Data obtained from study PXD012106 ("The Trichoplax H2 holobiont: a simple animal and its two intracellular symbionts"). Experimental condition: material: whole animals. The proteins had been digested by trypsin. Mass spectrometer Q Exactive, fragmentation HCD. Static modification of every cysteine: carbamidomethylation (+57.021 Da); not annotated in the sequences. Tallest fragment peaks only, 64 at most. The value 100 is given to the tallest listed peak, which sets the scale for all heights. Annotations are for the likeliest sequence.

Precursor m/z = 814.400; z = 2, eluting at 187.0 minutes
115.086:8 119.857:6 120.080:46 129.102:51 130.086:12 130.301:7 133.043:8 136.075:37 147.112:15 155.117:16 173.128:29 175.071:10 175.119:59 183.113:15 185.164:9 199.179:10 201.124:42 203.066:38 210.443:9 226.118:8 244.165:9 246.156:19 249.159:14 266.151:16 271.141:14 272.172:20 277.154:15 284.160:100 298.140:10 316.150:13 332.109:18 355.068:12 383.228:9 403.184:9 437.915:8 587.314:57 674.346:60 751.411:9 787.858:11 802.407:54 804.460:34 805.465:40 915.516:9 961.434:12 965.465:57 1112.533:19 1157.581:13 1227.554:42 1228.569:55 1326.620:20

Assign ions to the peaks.
175.119,y1+
587.314,y5+
674.346,y6+
802.407,y7+
965.465,y8+
1112.533,y9+
1227.554,y10+
1326.620,y11+
201.124,b2+
183.113,b2-H2O+
284.160,b3-H2O+
383.228,b4-H2O+
173.128,a2+
298.140,int. TVD-H2O
316.150,int. TVD
403.184,int. STVD
120.080,imm. F
136.075,imm. Y

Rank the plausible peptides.
  LSTVDFYQSPSVER | firm

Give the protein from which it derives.
Phosphatidylglycerophosphatase and protein-tyrosine phosphatase 1 (TRIADDRAFT_56005, B3RTQ1, Trichoplax adhaerens), residues 87 to 100.

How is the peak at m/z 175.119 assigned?
You are looking at y1+ at m/z 175.119, which corresponds to the last residue (R), charge 1+.